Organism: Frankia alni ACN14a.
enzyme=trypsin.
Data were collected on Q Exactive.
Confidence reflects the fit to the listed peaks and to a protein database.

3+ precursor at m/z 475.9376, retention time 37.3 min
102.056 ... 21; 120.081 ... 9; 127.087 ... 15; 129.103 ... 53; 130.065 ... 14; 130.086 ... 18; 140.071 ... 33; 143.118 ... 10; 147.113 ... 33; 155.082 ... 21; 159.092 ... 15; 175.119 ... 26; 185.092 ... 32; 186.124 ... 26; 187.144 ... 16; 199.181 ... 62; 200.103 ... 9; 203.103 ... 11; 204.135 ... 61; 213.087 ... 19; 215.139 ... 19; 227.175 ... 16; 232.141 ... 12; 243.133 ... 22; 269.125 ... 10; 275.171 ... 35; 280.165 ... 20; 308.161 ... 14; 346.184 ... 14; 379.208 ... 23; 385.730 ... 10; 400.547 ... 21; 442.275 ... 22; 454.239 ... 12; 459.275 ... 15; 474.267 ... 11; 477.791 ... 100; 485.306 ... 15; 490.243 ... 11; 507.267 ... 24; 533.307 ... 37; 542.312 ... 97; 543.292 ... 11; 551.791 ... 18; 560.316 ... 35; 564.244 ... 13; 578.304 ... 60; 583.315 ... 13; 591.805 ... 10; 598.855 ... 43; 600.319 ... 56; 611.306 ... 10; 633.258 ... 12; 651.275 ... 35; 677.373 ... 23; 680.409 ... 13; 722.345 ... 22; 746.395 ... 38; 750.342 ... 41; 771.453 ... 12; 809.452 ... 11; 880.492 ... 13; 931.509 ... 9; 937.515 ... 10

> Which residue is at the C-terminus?
It is arginine (R).

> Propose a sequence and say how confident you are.
LLPGNGKWTLNGR - 0.99

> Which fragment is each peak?
imm(W) = 159.09; y1 = 175.12; a2 = 199.18; b2 = 227.18; y2 = 232.14; int PGN = 269.13; y3 = 346.18; y11+++ = 400.55; int PGNGK = 454.24; y5-NH3 = 543.29; y10++ = 551.79; y5 = 560.32; y11-NH3++ = 591.81; y11++ = 600.32; b7 = 680.41; y6 = 746.40; y8 = 931.51